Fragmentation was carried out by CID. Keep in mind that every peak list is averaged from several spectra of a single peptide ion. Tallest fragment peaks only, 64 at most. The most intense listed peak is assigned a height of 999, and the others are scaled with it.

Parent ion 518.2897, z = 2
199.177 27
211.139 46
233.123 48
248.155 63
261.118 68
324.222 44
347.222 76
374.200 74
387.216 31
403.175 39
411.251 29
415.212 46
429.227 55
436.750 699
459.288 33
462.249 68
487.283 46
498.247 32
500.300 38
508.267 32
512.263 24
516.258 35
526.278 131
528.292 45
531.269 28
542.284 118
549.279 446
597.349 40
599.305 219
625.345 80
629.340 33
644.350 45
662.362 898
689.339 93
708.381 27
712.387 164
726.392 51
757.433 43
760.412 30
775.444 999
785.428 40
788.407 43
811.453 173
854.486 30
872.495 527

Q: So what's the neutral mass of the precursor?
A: Take the m/z, subtract 1.00728, multiply what remains by 2, and you get 1034.565 Da.

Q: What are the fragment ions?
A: 248.155 [y2+] | 347.222 [y3+] | 462.249 [y4+] | 549.279 [y5+] | 662.362 [y6+] | 775.444 [y7+] | 872.495 [y8+] | 436.750 [y8++] | 261.118 [b2+] | 374.200 [b3+] | 487.283 [b4+] | 689.339 [b6+] | 788.407 [b7+] | 531.269 [y5-H2O+] | 644.350 [y6-H2O+] | 757.433 [y7-H2O+] | 854.486 [y8-H2O+] | 233.123 [a2+] | 459.288 [a4+] | 760.412 [a7+] | 211.139 [int PL] | 324.222 [int PLI] | 403.175 [int SDVT] | 411.251 [int PLIS] | 415.212 [int ISDV] | 429.227 [int LISD] | 526.278 [int PLISD] | 625.345 [int PLISDV]

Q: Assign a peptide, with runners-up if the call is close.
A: {"YPLISDVTK": "secure"}

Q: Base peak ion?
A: At m/z 775.444 the ion is y7+, which denotes the last 7 residues (LISDVTK), charge 1+.

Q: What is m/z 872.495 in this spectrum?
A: The ion observed at m/z 872.495 is y8+. It represents the last 8 residues (PLISDVTK), charge 1+.